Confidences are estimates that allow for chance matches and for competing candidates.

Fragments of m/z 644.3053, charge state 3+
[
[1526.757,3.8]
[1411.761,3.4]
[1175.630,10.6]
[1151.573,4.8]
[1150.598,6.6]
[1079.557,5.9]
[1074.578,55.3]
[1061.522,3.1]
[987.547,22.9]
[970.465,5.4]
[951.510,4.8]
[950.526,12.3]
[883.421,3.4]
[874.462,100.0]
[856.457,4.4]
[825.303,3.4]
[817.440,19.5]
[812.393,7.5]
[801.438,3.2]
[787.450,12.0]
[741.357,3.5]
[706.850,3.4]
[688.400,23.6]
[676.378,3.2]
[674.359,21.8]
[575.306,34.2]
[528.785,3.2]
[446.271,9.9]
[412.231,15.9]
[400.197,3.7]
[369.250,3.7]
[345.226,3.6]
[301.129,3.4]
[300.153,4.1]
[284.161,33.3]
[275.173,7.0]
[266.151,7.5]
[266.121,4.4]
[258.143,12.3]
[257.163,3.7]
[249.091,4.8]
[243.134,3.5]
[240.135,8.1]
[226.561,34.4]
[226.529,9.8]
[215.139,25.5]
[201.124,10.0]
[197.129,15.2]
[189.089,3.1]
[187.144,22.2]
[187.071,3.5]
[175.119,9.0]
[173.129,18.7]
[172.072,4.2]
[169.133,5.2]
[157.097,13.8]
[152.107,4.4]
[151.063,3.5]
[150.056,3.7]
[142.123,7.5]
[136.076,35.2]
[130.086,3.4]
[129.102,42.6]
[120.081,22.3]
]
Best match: GVTM(ox)DGGFAEYIVYHQK (high)
PTMs: oxidation on M4; Elemental formula: C87H127N21O27S; Theoretical neutral mass: 1929.8931 Da; Bonds covered: 10 of 16; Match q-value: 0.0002; Observed mass: 1929.894 Da; Order taken from the database: G1-V2, D5-F8, V13-Y14, Q16-K17
Fragment assignments: imm F at 120.081; a2 at 129.102; y1-17 at 130.086; imm Y at 136.076; b2 at 157.097; b3-18 at 240.135; y2-18 at 257.163; b3 at 258.143; y2 at 275.173; int VYH at 400.197; y3 at 412.231; y5 at 674.359; y6 at 787.450; y7 at 950.526; y8-18 at 1061.522; y8 at 1079.557; y9 at 1150.598; y13 at 1526.757
Likely also present: LTSLGDIETAIR, charge 2, m/z 644.86; its peaks: y1 at 175.119; b2 at 215.139; y7 at 817.440; y8 at 874.462; y9 at 987.547; y10 at 1074.578; y11 at 1175.630

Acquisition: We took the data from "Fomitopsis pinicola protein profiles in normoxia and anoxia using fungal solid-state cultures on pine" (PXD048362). The sample comes from Fomitopsis pinicola. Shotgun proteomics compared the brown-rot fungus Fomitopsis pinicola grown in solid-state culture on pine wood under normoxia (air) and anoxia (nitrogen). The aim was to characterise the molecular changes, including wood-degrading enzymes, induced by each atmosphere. The proteins had been digested by trypsin. Note that the instrument was Orbitrap Exploris 480.